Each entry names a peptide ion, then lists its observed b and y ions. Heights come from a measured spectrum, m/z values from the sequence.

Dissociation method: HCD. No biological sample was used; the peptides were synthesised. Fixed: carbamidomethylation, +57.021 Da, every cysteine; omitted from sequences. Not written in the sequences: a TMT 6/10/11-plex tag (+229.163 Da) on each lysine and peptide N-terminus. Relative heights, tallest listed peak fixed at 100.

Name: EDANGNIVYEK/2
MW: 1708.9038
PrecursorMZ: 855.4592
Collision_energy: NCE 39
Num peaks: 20
359.2128 37 b(1)
376.2757 81 y(1)
474.2397 100 b(2)
505.3183 37 y(2)
545.2769 25 b(3)
659.3198 32 b(4)
668.3817 78 y(3)
716.3412 20 b(5)
767.4501 48 y(4)
830.3842 92 b(6)
880.5341 16 y(5)
943.4683 56 b(7)
994.5771 8 y(6)
1042.5366 38 b(8)
1051.5985 17 y(7)
1165.6415 7 y(8)
1205.6000 15 b(9)
1236.6786 14 y(9)
1334.6426 12 b(10)
1351.7056 8 y(10)

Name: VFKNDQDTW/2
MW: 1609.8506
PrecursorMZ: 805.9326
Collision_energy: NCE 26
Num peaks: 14
306.1448 2 y(2)
329.2386 8 b(1)
474.3076 2 b(4)^2
476.3070 3 b(2)
531.8210 57 b(5)^2
549.2303 2 y(4)
595.8503 8 b(6)^2
653.3638 100 b(7)^2
703.8876 34 b(8)^2
833.5649 1 b(3)
1062.6348 3 b(5)
1135.5581 2 y(7)
1282.6266 8 y(8)
1305.7203 2 b(7)

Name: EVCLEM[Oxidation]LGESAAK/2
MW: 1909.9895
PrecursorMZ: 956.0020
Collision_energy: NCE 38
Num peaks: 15
359.2128 100 b(1)
376.2757 67 y(1)
447.3128 38 y(2)
458.2812 48 b(2)
518.3500 20 y(3)
605.3820 32 y(4)
618.3119 46 b(3)
731.3959 22 b(4)
734.4246 7 y(5)
791.4460 30 y(6)
860.4385 39 b(5)
904.5301 14 y(7)
1007.4739 4 b(6)
1051.5656 2 y(8)
1120.5580 2 b(7)

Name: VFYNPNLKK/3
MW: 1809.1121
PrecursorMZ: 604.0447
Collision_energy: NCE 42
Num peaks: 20
329.2386 100 b(1)
367.2704 5 y(2)^2
376.2757 87 y(1)
423.8125 10 y(3)^2
476.3070 75 b(2)
480.8340 4 y(4)^2
529.3604 71 y(5)^2
586.3818 23 y(6)^2
639.3704 43 b(3)
667.9135 11 y(7)^2
733.5336 14 y(2)
741.4477 17 y(8)^2
753.4133 56 b(4)
846.6177 10 y(3)
960.6606 6 y(4)
964.5090 10 b(6)
1057.7134 22 y(5)
1077.5930 6 b(7)
1171.7563 5 y(6)
1481.8881 2 y(8)

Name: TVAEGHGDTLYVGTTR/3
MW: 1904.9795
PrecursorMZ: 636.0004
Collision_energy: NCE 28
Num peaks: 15
412.7268 71 b(6)^2
434.2358 43 y(4)
441.2375 43 b(7)^2
498.7510 100 b(8)^2
533.3042 43 y(5)
549.2749 71 b(9)^2
605.8169 43 b(10)^2
610.3069 29 y(11)^2
638.8177 43 y(12)^2
687.3875 86 b(5)
696.3675 71 y(6)
809.4516 29 y(7)
910.4993 29 y(8)
1025.5262 14 y(9)
1082.5476 57 y(10)

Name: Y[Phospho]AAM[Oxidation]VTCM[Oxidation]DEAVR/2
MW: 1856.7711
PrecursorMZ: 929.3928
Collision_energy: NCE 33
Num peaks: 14
175.1190 52 y(1)
274.1874 6 y(2)
345.2245 32 y(3)
473.1999 36 b(1)
474.2671 100 y(4)
544.2370 21 b(2)
589.2940 13 y(5)
615.2741 35 b(3)
762.3095 18 b(4)
861.3779 24 b(5)
896.3600 12 y(7)
997.4077 14 y(8)
1096.4762 10 y(9)
1385.5858 10 y(12)